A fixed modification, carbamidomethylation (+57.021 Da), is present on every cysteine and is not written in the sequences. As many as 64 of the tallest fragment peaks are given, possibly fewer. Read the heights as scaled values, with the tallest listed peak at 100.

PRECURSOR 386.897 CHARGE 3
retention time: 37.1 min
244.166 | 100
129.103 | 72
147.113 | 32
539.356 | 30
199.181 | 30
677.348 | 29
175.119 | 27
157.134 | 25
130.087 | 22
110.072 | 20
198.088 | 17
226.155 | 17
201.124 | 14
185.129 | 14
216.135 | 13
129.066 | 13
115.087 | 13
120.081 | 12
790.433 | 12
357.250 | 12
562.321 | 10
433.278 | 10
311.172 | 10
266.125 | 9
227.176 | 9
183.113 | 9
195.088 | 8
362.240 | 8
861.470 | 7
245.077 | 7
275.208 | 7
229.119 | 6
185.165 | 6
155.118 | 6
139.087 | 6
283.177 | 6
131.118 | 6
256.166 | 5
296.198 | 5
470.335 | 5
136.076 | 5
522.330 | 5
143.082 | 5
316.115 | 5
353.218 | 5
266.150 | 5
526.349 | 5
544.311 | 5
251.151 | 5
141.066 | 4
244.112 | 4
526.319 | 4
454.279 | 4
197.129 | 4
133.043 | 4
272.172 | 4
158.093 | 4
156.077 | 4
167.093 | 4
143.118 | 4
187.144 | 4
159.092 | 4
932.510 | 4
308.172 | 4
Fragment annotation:
y1-H2O	129.103
y1-NH3	130.087
y1	147.113
a2	199.181
b2	227.176
int. LAA	256.166
y2	275.208
int. DEA	316.115
y3	362.240
y4	433.278
y5-H2O	544.311
y5	562.321
y6	677.348
y7	790.433
y8	861.470
y9	932.510
Plausible peptides:
1. ILAAIDEASKK (99%)
Intensity explained: 34%
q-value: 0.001
Protein: Apolipoprotein A-I (APOA1, P15497)
Precursor neutral mass: 1157.669 Da
Residues whose order the peaks leave open: none

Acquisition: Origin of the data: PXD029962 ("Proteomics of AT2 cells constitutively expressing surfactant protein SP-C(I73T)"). The sample is from Mus musculus. Proteins were cut into peptides with trypsin. Acquisition: HCD on Q Exactive HF.